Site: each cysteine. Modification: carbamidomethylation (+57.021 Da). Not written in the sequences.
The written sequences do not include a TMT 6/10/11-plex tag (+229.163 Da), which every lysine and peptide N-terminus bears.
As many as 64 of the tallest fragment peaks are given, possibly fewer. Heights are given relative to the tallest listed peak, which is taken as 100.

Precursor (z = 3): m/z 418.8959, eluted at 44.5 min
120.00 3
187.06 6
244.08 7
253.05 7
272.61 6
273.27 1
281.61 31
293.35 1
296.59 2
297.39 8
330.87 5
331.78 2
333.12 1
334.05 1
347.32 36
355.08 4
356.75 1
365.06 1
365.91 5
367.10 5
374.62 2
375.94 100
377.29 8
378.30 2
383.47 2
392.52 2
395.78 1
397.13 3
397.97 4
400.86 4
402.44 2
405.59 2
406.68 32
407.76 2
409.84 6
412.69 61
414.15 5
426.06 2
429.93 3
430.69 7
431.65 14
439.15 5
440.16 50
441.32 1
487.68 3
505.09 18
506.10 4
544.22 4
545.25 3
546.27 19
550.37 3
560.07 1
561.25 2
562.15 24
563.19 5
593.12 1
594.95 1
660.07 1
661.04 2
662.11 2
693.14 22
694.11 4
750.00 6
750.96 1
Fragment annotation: y_1 +K (375.94), y_2 +E (505.09), y_3 +G (562.15), y_3++ (281.61), y_4++ +F (355.08), b_3 +SDN (546.27), b_4 +F (693.14), b_4++ (347.32), b_6++ +GE (440.16), y_3-H2O (544.22), immonium F (120.00), y_2 isotope (506.10), y_3 isotope (563.19), b_4 isotope (694.11)
Rank 1: SDNFGEK - 99%
PTMs: only the fixed ones; Molecular formula: C49[13C]8H89N11[15N]2O18; Theoretical neutral mass: 1253.6658 Da; Explained intensity: 56%; From protein: Calretinin (Calb2, Q08331); Protein positions: 61-67; Protein's organism: Mus musculus

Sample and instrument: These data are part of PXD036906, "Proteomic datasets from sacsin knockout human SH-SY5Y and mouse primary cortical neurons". Sample source (organism): Mus musculus. Proteins were proteolysed with trypsin. Acquired with CID fragmentation. Fragment masses are of low resolution, good to about 0.5 m/z.